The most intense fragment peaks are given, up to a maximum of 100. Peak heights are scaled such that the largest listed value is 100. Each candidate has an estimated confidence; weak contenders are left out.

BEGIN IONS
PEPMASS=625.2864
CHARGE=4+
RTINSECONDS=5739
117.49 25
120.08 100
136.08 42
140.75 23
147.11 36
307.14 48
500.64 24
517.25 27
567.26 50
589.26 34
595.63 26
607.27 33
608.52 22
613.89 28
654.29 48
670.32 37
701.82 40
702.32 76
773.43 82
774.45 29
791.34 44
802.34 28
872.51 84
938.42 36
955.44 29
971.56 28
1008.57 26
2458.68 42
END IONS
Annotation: 147.11 [y1 +K], 307.14 [y2 +C(cam)], 567.26 [y4 +PY], 654.29 [y5 +S], 791.34 [y6 +H], 938.42 [y7 +F], 701.82 [y11++], 607.27 [b5], 517.25 [y8-H2O++], 589.26 [b5-H2O], 120.08 [imm(F)], 136.08 [imm(Y)]
Sequences that fit:
1. DKDFTLNDFGFM(ox)IFHSPYC(cam)K | 0.90
Modified residues: oxidation on M12 and carbamidomethylation on C19 | Elemental formula: C115H160N26O33S2 | Theoretical neutral mass: 2497.1083 Da | Mass error: +3.3 ppm | Backbone bonds with an ion: 8 of 19 | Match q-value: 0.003 | Protein match: Hydroxymethylglutaryl-CoA synthase, cytoplasmic (Hmgcs1, P17425) | Protein's organism: Rattus norvegicus | Residues whose order the peaks leave open: D1-T5, L6-F9, G10-I13, P17-Y18

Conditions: Sampled organism(s): Rattus norvegicus. Digestion: trypsin. MS2 spectra: HCD, acquired on Orbitrap Exploris 480.